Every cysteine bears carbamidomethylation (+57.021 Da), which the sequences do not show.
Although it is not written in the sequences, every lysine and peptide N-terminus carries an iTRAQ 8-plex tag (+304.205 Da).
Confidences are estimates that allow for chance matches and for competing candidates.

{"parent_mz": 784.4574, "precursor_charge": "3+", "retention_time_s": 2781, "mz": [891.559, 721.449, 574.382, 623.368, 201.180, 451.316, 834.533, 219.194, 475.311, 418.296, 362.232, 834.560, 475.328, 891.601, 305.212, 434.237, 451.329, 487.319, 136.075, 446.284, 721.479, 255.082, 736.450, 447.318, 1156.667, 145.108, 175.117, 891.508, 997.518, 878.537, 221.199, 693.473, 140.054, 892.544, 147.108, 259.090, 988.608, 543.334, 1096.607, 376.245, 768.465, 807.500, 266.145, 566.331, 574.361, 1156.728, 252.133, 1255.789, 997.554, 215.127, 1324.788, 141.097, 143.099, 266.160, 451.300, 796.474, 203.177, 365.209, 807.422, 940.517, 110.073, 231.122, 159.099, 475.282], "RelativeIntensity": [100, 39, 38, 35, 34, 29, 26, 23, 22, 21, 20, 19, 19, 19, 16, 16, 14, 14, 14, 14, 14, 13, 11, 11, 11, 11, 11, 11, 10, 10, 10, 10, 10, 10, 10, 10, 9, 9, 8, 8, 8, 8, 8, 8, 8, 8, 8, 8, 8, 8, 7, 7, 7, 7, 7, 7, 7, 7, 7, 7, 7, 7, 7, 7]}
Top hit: GIVFLGPPAVSMAALGDK
Match probability: 99%
Alternative assignments: none
PTMs: only the fixed ones; Mass error: -1.7 ppm; Intensity explained: 44%; Cleavages seen: 13 of 17; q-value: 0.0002; Neutral mass: 2350.350 Da; Order not fixed by the main ion series: P8-V10, S11-M12, G16-D17
Matched peaks:
internal-GPP	252.13
cleaved tag	305.21
b(1)	362.23
a(2)	447.32
y(1)	451.32
b(2)	475.31
b(3)	574.38
y(3)	623.37
b(4)	721.45
y(4)	736.45
y(5)	807.50
b(5)	834.53
y(6)	878.54
b(6)	891.56
b(7)	988.61
y(8)	1096.61
b(10)	1255.79
b(11)-18	1324.79

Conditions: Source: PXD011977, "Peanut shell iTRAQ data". Sample source (organism): Arachis hypogaea. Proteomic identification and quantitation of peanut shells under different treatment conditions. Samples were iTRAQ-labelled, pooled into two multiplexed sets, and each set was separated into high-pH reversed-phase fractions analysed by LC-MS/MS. Sample conditions: run type: fraction series; material: shell; extract: high-pH reversed-phase peptide fraction; itraq channels: mixed treatment conditions. The enzyme used for digestion was trypsin. Instrument = TripleTOF 5600.